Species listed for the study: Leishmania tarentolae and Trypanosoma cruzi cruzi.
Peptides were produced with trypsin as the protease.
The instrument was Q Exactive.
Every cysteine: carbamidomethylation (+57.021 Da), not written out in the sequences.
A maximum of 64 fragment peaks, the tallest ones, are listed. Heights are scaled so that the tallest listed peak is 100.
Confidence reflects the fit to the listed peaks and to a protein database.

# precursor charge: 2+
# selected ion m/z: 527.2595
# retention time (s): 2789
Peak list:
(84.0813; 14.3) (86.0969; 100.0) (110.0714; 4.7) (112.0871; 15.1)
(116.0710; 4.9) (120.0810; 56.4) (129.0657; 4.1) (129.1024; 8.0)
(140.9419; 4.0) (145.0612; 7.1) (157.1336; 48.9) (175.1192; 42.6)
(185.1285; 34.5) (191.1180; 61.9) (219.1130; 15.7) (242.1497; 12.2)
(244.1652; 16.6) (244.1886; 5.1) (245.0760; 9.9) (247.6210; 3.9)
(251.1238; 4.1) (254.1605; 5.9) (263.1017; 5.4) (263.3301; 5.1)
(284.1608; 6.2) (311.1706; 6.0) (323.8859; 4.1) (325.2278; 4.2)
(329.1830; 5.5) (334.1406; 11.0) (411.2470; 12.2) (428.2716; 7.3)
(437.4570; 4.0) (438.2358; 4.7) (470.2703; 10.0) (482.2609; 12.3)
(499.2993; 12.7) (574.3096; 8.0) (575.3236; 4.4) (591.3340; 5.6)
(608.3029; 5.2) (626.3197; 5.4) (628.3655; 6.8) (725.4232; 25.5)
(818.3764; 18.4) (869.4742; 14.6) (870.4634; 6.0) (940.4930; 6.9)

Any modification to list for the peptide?
No reportable modification.

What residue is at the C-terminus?
Arginine, R.

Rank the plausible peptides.
1. AFDEYPRR (0.95)

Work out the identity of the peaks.
175.1192 [y1+], 428.2716 [y3+], 591.3340 [y4+], 219.1130 [b2+], 334.1406 [b3+], 411.2470 [y3-NH3+], 574.3096 [y4-NH3+], 818.3764 [y6-NH3+], 191.1180 [a2+], 112.0871 [R-NH3 immonium], 120.0810 [F immonium]
Another precursor seems to contribute: LAGSPPSTVPK, 2+, precursor 527.30. Ions: 185.1285 [b2+], 242.1497 [b3+], 244.1652 [y2+], 329.1830 [b4+], 628.3655 [y6+], 725.4232 [y7+], 869.4742 [y9+]